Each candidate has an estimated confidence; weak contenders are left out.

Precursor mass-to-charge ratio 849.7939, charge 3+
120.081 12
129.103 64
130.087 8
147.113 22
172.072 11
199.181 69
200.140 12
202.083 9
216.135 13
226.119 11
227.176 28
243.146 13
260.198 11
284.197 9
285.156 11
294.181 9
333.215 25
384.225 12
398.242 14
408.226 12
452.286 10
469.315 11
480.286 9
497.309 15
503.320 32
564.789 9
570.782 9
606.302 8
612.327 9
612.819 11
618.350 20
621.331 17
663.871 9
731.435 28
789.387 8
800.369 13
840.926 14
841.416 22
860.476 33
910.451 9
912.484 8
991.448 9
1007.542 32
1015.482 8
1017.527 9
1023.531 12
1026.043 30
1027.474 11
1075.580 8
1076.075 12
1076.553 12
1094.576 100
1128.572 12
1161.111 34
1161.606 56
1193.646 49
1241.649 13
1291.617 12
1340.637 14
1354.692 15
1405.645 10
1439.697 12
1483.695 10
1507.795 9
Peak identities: 147.113 = y1; 333.215 = y3; 503.320 = y5; 618.350 = y6; 731.435 = y7; 860.476 = y8; 1007.542 = y9; 1094.576 = y10; 1193.646 = y11; 1507.795 = y14; 1026.043 = y19(2+); 1075.580 = y20(2+); 1161.111 = y22(2+); 227.176 = b2; 284.197 = b3; 398.242 = b4; 497.309 = b5; 912.484 = b9; 1241.649 = b12; 621.331 = b12(2+); 129.103 = y1-18; 130.087 = y1-17; 1076.553 = y10-18; 1017.527 = y19-17(2+); 480.286 = b5-17; 612.327 = b12-18(2+); 612.819 = b12-17(2+); 199.181 = a2; 469.315 = a5; 172.072 = GN internal; 202.083 = SN internal; 216.135 = KS internal; 285.156 = LGN internal; 384.225 = LGNV internal; 120.081 = Imm-F; 1076.075 = y20(2+) isotope; 1161.606 = y22(2+) isotope
Proposed peptide: LLGNVSNVDKSNIVSFELDGISVK
Assignment confidence: 0.99
Other contenders: none
Modifications: none
Intensity explained: 74%
Stretches of unproven order: S6-D9, S11-N12, G20-I21, S22-V23

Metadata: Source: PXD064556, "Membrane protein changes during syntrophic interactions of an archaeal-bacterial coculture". Organisms in this study: Nitratidesulfovibrio vulgaris str. Hildenborough and Methanococcus maripaludis S2. Sample details: treatment: monoculture; material: whole cells; medium: CCMA medium, anaerobic, 37 °C; time: stationary phase. The proteins were cleaved with trypsin. Which instrument and fragmentation? Orbitrap Exploris 480 and HCD.